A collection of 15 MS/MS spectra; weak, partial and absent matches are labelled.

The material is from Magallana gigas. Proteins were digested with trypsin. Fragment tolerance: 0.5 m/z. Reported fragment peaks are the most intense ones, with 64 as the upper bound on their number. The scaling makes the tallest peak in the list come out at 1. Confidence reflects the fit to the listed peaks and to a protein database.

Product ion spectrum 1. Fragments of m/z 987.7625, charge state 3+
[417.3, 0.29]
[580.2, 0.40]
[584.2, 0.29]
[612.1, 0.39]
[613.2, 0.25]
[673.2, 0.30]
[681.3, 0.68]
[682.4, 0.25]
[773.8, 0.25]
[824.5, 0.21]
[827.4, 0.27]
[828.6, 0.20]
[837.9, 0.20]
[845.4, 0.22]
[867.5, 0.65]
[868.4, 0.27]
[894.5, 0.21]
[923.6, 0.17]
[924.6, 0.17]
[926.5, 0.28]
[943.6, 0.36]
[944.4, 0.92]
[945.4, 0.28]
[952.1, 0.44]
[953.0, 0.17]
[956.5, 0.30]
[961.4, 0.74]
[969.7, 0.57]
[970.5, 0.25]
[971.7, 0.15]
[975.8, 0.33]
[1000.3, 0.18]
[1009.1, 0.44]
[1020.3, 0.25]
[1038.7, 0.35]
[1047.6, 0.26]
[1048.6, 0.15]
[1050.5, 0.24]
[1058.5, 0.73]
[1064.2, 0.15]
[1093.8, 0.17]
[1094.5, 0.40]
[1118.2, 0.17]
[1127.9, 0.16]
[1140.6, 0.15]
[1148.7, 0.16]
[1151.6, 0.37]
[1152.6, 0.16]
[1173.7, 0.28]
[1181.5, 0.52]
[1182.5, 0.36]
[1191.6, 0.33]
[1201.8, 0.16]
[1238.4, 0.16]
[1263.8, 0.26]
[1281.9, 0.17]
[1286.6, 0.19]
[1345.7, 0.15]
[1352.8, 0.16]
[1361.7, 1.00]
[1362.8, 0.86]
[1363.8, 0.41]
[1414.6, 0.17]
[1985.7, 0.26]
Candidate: no peptide assigned
Measured neutral mass: 2960.266 Da

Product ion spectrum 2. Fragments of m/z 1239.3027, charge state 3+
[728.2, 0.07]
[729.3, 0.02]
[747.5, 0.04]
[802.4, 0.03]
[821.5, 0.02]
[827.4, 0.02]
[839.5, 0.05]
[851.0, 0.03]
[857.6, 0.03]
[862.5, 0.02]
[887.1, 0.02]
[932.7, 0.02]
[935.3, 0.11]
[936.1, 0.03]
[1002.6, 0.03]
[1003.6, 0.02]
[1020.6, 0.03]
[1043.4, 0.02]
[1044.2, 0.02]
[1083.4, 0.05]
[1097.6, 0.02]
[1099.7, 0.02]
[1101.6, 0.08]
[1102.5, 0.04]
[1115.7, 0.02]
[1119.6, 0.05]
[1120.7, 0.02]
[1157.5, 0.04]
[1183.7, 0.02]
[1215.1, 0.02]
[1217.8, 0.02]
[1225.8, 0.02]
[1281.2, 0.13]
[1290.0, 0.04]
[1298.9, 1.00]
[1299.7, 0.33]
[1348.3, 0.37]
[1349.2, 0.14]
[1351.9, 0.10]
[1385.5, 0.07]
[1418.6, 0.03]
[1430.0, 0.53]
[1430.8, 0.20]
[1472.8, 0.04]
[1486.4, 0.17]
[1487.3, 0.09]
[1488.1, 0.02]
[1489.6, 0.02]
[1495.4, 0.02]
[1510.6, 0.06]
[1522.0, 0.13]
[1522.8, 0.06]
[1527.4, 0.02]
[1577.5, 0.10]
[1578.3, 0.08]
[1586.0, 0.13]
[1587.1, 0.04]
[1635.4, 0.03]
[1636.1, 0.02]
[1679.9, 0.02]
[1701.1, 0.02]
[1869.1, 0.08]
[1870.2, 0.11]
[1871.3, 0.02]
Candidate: none found
Measured neutral mass: 3714.886 Da

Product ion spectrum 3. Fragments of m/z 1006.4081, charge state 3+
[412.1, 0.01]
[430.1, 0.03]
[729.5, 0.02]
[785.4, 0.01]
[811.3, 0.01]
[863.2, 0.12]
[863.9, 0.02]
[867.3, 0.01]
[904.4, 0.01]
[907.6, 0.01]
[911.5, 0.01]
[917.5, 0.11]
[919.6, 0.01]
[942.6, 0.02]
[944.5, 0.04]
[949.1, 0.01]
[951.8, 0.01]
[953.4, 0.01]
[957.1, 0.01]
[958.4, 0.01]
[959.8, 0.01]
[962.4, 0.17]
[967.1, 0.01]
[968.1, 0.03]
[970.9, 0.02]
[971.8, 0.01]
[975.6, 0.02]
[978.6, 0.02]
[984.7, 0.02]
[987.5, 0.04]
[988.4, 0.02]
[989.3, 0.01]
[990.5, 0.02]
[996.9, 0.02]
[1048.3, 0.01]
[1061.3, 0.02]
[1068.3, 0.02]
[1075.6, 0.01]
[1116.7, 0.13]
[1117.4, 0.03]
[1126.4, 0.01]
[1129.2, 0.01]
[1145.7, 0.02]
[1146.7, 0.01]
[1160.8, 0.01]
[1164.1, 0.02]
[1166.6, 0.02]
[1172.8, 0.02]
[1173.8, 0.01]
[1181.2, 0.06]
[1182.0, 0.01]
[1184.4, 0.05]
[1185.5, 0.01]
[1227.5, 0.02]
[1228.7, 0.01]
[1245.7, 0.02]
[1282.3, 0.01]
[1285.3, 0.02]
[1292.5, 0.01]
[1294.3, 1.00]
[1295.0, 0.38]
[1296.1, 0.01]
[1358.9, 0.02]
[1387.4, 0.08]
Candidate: YGFFNQMRC(+57.02)VSC(+57.02)MGDDDLWVC(+57.02)GGDK
How sure: low, 55%
Measured neutral mass: 3016.202 Da
Explained peaks:
987.5  y17^2
917.5  y8-17

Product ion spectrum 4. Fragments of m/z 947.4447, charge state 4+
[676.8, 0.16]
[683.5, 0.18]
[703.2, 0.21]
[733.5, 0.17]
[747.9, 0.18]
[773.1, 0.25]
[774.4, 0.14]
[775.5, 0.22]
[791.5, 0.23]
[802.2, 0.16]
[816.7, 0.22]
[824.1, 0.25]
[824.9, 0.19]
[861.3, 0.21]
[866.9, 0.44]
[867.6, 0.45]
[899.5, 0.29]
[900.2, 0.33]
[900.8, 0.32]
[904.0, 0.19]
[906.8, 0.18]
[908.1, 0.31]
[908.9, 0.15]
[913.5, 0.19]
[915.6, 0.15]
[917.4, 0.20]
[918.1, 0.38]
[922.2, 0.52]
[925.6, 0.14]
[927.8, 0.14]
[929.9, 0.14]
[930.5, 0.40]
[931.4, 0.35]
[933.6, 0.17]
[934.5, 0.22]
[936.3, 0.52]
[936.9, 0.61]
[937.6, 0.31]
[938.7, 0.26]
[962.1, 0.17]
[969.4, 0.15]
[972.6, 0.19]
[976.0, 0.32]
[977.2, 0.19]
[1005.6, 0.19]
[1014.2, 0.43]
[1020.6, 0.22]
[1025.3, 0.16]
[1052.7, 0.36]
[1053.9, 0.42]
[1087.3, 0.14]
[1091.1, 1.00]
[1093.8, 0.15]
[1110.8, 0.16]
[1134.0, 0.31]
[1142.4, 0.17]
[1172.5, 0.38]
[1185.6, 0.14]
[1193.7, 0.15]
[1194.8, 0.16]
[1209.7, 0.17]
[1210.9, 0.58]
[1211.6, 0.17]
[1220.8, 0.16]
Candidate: not identified
Measured neutral mass: 3785.750 Da

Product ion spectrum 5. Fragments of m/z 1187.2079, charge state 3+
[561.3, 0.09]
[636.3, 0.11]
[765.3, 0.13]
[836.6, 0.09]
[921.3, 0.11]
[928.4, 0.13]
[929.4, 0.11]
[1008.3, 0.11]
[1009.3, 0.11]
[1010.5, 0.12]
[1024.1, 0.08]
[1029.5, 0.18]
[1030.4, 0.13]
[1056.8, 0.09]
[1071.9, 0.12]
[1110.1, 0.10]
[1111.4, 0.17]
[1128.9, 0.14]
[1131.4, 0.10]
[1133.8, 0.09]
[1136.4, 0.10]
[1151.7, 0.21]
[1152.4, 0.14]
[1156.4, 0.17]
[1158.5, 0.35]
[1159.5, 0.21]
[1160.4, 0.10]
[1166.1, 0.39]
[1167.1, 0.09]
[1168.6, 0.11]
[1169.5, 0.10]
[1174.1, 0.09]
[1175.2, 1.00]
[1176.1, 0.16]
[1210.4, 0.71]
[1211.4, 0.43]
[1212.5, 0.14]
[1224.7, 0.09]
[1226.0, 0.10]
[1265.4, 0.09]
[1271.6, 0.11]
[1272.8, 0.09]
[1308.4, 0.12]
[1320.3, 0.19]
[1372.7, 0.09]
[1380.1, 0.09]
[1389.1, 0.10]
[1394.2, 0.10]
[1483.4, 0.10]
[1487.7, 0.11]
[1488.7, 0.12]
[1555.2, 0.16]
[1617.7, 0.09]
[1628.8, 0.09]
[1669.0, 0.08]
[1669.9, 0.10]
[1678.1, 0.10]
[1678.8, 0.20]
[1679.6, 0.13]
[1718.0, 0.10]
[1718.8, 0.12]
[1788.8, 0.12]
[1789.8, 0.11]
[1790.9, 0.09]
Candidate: no peptide assigned
Measured neutral mass: 3558.602 Da

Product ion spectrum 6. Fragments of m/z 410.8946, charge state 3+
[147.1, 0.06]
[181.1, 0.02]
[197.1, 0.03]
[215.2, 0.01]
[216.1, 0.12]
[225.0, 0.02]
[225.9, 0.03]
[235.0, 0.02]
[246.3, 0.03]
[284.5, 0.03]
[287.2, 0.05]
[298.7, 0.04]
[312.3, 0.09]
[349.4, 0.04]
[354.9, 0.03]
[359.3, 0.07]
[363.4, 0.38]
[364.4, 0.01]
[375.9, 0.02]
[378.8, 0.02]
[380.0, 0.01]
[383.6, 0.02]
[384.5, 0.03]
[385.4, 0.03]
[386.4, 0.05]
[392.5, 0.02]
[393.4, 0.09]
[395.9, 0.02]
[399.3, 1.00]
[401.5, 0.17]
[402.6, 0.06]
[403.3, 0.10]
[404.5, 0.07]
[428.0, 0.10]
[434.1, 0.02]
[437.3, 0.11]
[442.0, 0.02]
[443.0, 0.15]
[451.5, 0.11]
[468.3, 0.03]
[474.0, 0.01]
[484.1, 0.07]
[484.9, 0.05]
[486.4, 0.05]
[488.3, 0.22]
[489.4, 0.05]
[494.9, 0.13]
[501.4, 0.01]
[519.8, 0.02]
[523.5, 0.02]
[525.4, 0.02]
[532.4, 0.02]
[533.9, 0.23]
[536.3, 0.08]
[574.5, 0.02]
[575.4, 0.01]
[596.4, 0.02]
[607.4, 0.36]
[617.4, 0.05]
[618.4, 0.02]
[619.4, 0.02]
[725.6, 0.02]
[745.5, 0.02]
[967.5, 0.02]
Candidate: EISRQEEIVK
How sure: fairly high, 90%
Mods: none; Intensity explained: 34%; Measured neutral mass: 1229.662 Da
Explained peaks:
147.1  y1
246.3  y2
359.3  y3
488.3  y4
617.4  y5
745.5  y6
451.5  y7^2
494.9  y8^2
312.3  b3-18
468.3  b4-18
298.7  b5-18^2
363.4  b6-18^2
428.0  b7-18^2
533.9  b9-18^2
489.4  y4+i
618.4  y5+i

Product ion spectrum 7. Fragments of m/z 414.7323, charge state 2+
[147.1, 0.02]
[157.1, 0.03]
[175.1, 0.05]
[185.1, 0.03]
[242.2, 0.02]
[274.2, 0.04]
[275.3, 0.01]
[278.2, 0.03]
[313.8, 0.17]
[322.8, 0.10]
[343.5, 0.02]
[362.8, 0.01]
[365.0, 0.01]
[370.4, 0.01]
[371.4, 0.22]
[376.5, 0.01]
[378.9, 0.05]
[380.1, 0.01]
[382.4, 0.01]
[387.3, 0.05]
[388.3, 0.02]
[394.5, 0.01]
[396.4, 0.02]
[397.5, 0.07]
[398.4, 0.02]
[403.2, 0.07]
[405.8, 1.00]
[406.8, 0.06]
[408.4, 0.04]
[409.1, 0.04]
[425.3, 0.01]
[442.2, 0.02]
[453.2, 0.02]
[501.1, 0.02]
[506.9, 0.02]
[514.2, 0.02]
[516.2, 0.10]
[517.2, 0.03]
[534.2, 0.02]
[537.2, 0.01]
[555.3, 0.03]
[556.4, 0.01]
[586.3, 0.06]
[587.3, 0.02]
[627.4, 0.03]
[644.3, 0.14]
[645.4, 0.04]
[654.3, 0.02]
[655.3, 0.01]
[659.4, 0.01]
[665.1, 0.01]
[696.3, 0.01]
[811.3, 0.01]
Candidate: SPQELVR
How sure: fairly high, 95%
Mods: none; Intensity explained: 72%; Measured neutral mass: 827.450 Da
Explained peaks:
175.1  y1
274.2  y2
387.3  y3
516.2  y4
644.3  y5
322.8  y5^2
371.4  y6^2
185.1  b2
442.2  b4
555.3  b5
654.3  b6
627.4  y5-17
313.8  y5-18^2
405.8  precursor-18^2
388.3  y3+i
517.2  y4+i
556.4  b5+i
645.4  y5+i
655.3  b6+i

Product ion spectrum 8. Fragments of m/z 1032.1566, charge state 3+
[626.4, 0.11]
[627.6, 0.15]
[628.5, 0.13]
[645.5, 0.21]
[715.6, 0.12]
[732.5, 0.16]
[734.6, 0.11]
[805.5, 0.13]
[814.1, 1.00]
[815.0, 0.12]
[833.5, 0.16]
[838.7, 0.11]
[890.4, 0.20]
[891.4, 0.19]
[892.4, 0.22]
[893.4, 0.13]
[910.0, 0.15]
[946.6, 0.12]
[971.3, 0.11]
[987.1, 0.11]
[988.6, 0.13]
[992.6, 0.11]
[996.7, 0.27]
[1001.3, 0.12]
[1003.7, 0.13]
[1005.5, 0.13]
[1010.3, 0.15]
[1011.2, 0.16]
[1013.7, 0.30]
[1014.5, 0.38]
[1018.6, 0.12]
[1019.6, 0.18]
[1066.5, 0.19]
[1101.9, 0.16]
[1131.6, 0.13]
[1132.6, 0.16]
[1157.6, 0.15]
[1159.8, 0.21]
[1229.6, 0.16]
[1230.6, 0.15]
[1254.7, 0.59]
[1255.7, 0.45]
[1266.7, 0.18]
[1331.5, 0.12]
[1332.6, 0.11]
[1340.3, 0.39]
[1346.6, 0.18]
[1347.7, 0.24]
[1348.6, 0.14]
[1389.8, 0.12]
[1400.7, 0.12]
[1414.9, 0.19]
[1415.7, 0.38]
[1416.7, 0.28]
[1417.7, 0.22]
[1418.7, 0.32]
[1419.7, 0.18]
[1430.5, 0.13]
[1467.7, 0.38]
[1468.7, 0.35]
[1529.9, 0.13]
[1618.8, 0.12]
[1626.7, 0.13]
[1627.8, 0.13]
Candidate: not identified
Measured neutral mass: 3093.448 Da

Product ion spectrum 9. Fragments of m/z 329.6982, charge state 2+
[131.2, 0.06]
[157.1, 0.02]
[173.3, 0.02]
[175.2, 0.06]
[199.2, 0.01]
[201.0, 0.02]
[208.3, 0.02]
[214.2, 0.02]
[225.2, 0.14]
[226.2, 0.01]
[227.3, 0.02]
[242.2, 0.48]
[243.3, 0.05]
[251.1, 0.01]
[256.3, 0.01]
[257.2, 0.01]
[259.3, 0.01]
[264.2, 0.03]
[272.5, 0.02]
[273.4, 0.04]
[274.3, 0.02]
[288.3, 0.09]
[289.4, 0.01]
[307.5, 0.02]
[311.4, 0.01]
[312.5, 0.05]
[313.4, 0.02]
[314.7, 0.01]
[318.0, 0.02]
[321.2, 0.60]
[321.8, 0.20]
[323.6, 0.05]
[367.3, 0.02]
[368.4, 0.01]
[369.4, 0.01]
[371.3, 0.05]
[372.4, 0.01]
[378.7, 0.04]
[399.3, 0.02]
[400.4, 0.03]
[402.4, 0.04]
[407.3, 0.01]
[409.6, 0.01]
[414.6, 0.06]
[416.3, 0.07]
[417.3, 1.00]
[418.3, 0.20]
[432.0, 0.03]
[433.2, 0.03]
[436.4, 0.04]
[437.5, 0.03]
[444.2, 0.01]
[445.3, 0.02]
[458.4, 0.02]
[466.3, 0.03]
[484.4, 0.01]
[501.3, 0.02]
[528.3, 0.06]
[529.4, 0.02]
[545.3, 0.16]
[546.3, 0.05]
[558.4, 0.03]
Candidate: no reliable match
Measured neutral mass: 657.382 Da

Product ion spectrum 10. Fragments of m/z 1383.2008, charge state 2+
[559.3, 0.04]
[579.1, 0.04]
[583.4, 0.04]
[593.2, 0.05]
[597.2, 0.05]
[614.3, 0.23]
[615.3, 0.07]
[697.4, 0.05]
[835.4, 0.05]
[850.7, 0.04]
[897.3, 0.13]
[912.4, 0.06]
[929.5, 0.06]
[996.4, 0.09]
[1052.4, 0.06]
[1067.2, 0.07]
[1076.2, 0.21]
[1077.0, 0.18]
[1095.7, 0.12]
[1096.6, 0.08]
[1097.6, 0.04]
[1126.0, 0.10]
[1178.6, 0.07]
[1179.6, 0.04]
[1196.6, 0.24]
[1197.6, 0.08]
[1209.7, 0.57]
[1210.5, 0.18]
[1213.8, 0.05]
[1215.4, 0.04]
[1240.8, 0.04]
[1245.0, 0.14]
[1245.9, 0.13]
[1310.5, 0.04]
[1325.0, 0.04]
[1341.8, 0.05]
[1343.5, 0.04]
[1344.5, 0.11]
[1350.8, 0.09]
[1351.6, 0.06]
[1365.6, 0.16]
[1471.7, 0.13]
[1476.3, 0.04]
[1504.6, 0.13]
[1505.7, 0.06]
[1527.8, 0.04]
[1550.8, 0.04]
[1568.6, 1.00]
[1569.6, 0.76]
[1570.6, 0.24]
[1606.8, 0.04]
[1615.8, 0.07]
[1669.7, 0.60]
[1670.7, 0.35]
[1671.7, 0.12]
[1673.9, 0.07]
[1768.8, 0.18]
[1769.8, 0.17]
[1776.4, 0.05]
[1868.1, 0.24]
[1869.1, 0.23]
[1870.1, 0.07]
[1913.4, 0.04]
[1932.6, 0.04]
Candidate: no peptide assigned
Measured neutral mass: 2764.387 Da

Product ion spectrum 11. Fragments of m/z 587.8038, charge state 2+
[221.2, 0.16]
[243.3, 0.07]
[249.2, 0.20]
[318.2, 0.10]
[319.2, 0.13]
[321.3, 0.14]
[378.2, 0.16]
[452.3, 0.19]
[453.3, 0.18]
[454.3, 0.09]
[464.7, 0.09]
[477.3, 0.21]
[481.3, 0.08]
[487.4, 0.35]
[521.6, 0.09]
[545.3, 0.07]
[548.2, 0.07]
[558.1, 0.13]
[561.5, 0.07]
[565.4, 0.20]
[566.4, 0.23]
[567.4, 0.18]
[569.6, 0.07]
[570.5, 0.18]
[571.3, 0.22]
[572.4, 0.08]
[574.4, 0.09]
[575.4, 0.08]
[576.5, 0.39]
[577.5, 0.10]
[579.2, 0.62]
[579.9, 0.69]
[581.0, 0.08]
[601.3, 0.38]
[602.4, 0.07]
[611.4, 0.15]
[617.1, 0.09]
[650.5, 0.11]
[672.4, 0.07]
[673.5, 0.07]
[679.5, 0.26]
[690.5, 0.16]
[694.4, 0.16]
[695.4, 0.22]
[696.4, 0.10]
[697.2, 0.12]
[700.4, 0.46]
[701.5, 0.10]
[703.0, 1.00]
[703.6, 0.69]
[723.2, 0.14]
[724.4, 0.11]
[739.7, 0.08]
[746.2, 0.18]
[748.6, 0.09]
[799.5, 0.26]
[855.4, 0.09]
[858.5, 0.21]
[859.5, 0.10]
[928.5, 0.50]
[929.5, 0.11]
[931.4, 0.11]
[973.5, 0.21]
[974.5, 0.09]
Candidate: not identified
Measured neutral mass: 1173.593 Da

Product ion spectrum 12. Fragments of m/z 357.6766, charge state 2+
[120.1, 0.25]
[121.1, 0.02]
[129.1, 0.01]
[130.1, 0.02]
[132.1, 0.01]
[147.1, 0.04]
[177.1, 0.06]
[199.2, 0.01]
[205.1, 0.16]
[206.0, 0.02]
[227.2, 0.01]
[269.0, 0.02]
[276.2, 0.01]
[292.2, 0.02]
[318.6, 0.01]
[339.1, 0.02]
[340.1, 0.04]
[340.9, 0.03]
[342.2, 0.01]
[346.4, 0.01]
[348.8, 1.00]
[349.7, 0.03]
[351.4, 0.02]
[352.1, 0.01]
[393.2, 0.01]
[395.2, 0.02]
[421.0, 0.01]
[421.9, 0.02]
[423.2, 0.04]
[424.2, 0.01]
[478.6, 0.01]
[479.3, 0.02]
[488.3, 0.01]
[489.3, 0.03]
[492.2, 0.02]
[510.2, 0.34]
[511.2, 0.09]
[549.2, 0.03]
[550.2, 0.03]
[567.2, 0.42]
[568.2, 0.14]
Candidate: none found
Measured neutral mass: 713.339 Da

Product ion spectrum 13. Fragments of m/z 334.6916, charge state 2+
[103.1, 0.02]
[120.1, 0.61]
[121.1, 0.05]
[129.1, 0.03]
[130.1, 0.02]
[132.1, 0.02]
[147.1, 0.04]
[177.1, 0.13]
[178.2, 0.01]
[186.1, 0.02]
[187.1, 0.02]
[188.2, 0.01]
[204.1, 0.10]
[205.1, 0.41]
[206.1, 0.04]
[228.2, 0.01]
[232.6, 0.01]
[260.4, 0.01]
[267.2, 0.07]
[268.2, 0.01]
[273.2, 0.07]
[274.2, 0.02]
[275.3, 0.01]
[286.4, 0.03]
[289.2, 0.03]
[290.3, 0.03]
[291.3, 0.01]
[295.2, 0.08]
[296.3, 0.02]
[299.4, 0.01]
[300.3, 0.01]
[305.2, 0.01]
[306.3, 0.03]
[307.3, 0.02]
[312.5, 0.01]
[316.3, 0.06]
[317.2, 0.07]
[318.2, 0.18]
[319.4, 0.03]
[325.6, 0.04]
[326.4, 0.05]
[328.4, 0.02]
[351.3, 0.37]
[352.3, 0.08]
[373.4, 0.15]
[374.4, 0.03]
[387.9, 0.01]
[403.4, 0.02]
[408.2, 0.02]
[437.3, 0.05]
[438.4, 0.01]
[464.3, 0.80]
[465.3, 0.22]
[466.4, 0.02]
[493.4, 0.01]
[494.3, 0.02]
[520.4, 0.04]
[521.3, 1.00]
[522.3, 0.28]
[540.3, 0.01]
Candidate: unidentified
Measured neutral mass: 667.369 Da

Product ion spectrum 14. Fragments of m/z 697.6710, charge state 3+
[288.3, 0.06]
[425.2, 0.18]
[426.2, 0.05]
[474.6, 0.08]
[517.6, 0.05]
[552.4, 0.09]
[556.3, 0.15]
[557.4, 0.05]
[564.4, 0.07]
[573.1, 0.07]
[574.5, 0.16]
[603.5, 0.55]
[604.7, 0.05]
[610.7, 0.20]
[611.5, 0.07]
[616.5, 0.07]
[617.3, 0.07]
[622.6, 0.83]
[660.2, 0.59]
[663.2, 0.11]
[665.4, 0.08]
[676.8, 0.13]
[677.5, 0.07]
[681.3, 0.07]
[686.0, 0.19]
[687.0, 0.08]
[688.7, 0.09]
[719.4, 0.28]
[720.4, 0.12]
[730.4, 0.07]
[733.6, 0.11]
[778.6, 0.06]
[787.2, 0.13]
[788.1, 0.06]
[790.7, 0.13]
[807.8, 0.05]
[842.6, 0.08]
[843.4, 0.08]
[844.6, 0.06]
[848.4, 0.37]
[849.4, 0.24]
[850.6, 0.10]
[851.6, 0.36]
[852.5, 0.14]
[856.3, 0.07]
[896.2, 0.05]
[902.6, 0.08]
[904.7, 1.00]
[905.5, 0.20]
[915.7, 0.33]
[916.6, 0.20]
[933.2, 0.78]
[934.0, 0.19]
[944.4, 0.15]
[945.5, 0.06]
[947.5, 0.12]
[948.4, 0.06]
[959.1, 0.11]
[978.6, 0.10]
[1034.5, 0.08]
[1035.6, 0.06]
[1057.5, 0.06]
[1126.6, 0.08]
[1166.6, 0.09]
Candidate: no peptide assigned
Measured neutral mass: 2089.991 Da

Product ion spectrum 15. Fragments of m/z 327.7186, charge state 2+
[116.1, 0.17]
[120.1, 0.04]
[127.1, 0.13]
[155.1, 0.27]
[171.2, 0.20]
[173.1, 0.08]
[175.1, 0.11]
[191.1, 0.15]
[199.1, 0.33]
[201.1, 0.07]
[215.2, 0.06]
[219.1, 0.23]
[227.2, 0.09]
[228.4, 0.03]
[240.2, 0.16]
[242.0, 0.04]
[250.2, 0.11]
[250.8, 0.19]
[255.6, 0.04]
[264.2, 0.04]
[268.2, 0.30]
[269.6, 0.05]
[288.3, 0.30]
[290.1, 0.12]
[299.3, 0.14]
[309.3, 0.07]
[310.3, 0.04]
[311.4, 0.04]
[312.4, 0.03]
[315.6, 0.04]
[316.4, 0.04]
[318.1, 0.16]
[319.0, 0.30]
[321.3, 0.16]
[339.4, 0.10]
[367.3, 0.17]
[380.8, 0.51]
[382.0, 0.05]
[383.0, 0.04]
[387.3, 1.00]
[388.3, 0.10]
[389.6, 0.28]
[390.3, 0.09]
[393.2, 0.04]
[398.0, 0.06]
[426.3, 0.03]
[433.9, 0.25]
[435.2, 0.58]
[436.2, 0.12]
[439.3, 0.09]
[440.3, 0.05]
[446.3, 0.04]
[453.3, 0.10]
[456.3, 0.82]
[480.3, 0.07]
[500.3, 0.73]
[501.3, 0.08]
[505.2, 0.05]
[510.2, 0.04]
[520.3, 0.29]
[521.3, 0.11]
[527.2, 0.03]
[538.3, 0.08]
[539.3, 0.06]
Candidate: none found
Measured neutral mass: 653.423 Da